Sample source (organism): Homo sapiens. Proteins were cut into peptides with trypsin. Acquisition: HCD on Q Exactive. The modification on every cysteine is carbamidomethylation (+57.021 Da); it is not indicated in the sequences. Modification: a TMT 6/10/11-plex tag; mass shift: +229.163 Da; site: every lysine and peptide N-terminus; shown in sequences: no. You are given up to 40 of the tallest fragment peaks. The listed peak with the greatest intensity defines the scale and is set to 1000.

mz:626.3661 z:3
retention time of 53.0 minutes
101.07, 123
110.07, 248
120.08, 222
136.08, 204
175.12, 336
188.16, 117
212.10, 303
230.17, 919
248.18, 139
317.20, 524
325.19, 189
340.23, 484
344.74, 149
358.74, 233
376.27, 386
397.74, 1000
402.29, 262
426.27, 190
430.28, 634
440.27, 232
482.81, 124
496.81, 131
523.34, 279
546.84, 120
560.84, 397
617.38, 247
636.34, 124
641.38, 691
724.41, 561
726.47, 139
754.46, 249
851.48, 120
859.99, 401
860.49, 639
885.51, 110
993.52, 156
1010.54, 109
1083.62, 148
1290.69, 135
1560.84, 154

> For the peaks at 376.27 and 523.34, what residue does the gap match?
The gap equals 147.07 and corresponds to phenylalanine (F), which has a residue mass of 147.07.

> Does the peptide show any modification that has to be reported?
Modifications to report: none.

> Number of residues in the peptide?
12 amino acid residues.

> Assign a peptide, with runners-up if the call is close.
* SLPNILTDDRFK (very high)

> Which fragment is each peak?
[(397.74, "y4 2+"), (230.17, "whole tag"), (641.38, "b4"), (430.28, "b2"), (724.41, "y10 2+"), (317.20, "b1"), (340.23, "y3 2+"), (376.27, "y1"), (212.10, "internal PN"), (523.34, "y2"), (402.29, "a2"), (754.46, "b5"), (120.08, "immonium F"), (325.19, "internal LPN"), (993.52, "y6-NH3"), (1083.62, "b8"), (726.47, "a5"), (1010.54, "y6")]

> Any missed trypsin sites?
The count is 1, after R10.